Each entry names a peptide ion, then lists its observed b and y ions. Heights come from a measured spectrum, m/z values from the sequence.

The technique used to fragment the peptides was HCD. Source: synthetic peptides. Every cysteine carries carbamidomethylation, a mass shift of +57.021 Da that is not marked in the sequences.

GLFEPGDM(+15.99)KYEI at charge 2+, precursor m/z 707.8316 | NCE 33
132.102 9 y1
171.113 28 b2
318.181 57 b3
424.208 2 y3
447.224 8 b4
484.723 54 y8(2+)
544.277 1 b5
552.303 10 y4
699.338 8 y5
814.365 2 y6
871.387 11 y7
968.439 100 y8
1097.482 4 y9
1154.519 2 b10

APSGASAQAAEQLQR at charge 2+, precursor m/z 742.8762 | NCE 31
169.097 64 b2
175.119 44 y1
256.129 35 b3
303.178 20 y2
313.151 45 b4
384.188 41 b5
416.262 15 y3
471.220 25 b6
542.257 19 b7
544.320 34 y4
670.315 27 b8
673.363 39 y5
707.358 73 y14(2+)
741.353 22 b9
744.400 44 y6
815.437 93 y7
943.496 77 y8
1014.533 60 y9
1101.565 100 y10
1172.602 17 y11
1229.623 36 y12
1316.655 57 y13

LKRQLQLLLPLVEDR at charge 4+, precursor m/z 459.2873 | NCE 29
175.119 11 y1
176.120 1 b4(3+)
210.098 1 y3(2+)
242.186 1 b2
259.632 6 y4(2+)
290.146 14 y2
320.219 1 b5(2+)
331.890 1 b8(3+)
364.701 16 y6(2+)
369.585 1 b9(3+)
384.248 2 b6(2+)
398.287 1 b3
401.936 1 b10(3+)
419.188 45 y3
421.243 1 y7(2+)
440.790 22 b7(2+)
497.332 58 b8(2+)
518.257 63 y4
526.346 1 b4
553.874 100 b9(2+)
602.400 15 b10(2+)
631.341 12 y5
639.430 1 b5
658.942 9 b11(2+)
708.477 1 b12(2+)
728.394 7 y6
767.489 1 b6
880.573 2 b7
993.657 2 b8
1106.741 2 b9

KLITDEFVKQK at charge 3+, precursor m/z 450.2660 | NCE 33
147.113 36 y1
242.186 14 b2
251.671 10 y4(2+)
275.171 49 y2
325.205 18 y5(2+)
355.270 22 b3
389.727 10 y6(2+)
403.266 100 y3
447.240 11 y7(2+)
456.318 8 b4
497.764 42 y8(2+)
502.335 76 y4
554.306 45 y9(2+)
571.345 45 b5
601.843 4 b10(2+)
610.848 13 y10(2+)
649.403 43 y5
700.388 33 b6
778.446 23 y6
847.456 10 b7
893.473 35 y7
946.524 4 b8
994.520 65 y8
1107.604 3 y9